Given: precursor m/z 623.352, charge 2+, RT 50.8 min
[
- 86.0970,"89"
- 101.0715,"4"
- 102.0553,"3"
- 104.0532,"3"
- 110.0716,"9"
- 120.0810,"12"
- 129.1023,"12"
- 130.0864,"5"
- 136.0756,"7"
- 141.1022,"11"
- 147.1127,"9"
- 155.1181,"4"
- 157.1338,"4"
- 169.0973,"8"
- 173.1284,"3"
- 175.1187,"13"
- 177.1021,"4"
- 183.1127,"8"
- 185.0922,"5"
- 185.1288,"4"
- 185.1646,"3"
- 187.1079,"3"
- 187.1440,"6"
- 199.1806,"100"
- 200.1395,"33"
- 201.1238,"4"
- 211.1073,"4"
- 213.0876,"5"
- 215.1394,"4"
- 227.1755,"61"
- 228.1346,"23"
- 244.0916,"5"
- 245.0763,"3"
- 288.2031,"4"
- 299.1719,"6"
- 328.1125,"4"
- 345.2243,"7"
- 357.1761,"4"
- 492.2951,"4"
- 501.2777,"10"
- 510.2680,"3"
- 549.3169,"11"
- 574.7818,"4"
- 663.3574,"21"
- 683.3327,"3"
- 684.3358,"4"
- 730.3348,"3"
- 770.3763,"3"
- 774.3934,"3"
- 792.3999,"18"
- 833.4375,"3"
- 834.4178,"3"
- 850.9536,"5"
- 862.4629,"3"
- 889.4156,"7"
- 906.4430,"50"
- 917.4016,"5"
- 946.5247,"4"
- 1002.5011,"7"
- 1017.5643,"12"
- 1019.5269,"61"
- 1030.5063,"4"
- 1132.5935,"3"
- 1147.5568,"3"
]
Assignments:
175.1187 → y1 +R
288.2031 → y2 +L
345.2243 → y3 +G
492.2951 → y4 +F
549.3169 → y5 +G
663.3574 → y6 +N
792.3999 → y7 +E
906.4430 → y8 +N
1019.5269 → y9 +I
510.2680 → y9^2
227.1755 → b2 +LI
774.3934 → y7-H2O
889.4156 → y8-NH3
1002.5011 → y9-NH3
199.1806 → a2
200.1395 → internal IN-CO
228.1346 → internal IN
244.0916 → internal NE
357.1761 → internal INE
86.0970 → L/I immonium
102.0553 → E immonium
120.0810 → F immonium
Putative peptide: LIINENGFGLR [confident]
Mods: none
Formula: C56H92N16O16
Calculated mass: 1244.6877 Da
Matched intensity: 72%
Protein's organism: Psylliodes chrysocephalus
Neutral mass: 1244.689 Da

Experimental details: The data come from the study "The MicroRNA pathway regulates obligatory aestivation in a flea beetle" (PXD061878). The sample is from Psylliodes chrysocephalus. Sample details: material: whole body, adult females (pool of 4). Peptides were generated by digestion with trypsin. How were the spectra acquired? On Q Exactive, using HCD.